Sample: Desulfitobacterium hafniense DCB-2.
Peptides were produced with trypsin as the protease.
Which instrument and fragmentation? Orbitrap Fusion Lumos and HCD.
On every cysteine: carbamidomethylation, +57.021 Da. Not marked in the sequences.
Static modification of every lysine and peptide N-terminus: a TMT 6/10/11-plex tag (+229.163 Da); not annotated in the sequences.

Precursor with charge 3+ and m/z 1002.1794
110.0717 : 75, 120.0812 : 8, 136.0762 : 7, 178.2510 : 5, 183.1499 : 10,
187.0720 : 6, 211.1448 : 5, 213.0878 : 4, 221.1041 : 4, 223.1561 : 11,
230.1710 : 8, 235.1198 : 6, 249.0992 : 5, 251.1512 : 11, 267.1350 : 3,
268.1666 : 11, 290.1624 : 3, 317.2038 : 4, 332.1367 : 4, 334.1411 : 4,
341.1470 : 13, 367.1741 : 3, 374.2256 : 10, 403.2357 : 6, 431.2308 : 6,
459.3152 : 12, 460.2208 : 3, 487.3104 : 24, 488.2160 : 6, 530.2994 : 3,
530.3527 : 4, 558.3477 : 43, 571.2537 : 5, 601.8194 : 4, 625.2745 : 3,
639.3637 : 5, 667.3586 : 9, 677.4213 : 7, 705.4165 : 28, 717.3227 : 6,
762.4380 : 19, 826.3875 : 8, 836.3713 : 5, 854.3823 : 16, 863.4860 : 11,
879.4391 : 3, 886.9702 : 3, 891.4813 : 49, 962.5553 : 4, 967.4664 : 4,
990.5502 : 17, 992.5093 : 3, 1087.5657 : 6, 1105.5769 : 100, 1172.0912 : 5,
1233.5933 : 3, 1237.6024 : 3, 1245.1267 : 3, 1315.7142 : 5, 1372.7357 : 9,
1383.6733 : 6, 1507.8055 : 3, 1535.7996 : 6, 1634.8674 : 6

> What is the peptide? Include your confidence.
{"SGIAFGEVDPLGYVHPDQFTQHITF": 0.99}

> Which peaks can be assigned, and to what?
110.0717 Imm-H, 120.0812 Imm-F, 136.0762 Imm-Y, 183.1499 internal PL-CO, 187.0720 internal GE, 211.1448 internal PL, 213.0878 internal DP, 223.1561 internal HI-CO, 230.1710 intact tag, 235.1198 internal HP, 251.1512 internal HI, 267.1350 y2, 268.1666 internal PLG, 317.2038 b1, 334.1411 internal FGE, 341.1470 internal PDQ, 367.1741 internal TQH, 374.2256 b2, 431.2308 internal PLGY, 459.3152 a3, 487.3104 b3, 488.2160 internal PDQF, 530.2994 internal PLGYV, 530.3527 a4, 558.3477 b4, 667.3586 internal PLGYVH, 677.4213 a5, 705.4165 b5, 717.3227 internal PDQFTQ, 762.4380 b6, 863.4860 a7, 891.4813 b7, 962.5553 a8, 990.5502 b8, 992.5093 b17++, 1087.5657 b9-H2O, 1105.5769 b9, 1172.0912 b20-NH3++, 1233.5933 y10, 1315.7142 b11, 1372.7357 b12, 1507.8055 a13, 1535.7996 b13, 1634.8674 b14

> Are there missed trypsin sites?
None were missed.